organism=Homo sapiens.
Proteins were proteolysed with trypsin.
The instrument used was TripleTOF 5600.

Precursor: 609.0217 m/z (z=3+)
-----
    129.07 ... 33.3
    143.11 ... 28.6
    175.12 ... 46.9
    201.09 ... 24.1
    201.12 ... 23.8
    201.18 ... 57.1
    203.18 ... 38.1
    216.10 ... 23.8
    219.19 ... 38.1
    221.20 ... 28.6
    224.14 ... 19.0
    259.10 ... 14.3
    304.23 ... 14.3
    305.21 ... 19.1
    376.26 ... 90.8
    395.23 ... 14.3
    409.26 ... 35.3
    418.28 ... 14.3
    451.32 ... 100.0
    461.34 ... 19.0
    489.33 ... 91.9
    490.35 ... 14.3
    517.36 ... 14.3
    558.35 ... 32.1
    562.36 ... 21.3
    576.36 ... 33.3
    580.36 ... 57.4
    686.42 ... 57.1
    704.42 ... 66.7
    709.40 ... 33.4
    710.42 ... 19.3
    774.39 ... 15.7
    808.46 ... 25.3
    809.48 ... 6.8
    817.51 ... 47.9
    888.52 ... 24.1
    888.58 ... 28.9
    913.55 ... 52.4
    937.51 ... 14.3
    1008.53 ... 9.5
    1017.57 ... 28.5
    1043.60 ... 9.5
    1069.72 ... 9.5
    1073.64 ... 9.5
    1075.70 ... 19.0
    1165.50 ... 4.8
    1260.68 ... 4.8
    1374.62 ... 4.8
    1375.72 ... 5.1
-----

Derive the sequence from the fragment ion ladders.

The precursor at m/z 609.0217, charge 3+, has a neutral mass of 1824.043 Da.

y ladder, read from the C-terminal end, beginning with water plus a proton (19.018):
y1 451.32: +432.30 = K(+304.21)
y2 580.36: +129.04 = E
y3 709.40: +129.04 = E
y4 808.46: +99.06 = V
y5 937.51: +129.05 = E
Step from the final y ion to the whole peptide (MH+): 887.54 = an open gap

b series, read from the N-terminus, beginning at a proton (1.007):
b1 376.26: +375.25 = A with the terminal +304.21
b2 489.33: +113.07 = L/I
b3 576.36: +87.03 = S
b4 704.42: +128.06 = Q
b5 817.51: +113.09 = L/I
b7 1017.57: +200.06 = a gap, perhaps A + E

Across the two ladders, b 817.51 to the complement of y 937.51: 71.04 = A

Sequence matched: [iTRAQ8plex]-ALSQLAEVEEK[iTRAQ8plex] (theoretical mass 1824.045 Da). Note that the steps do not separate L from I.

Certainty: 99%
Explained peaks: 201.09 internal AE, 201.12 internal LS, 216.10 internal SQ, 305.21 cleaved tag, 376.26 b1, 451.32 y1, 461.34 a2, 489.33 b2, 558.35 b3-H2O, 576.36 b3, 580.36 y2, 686.42 b4-H2O, 704.42 b4, 709.40 y3, 808.46 y4, 817.51 b5, 888.52 b6, 937.51 y5, 1008.53 y6, 1017.57 b7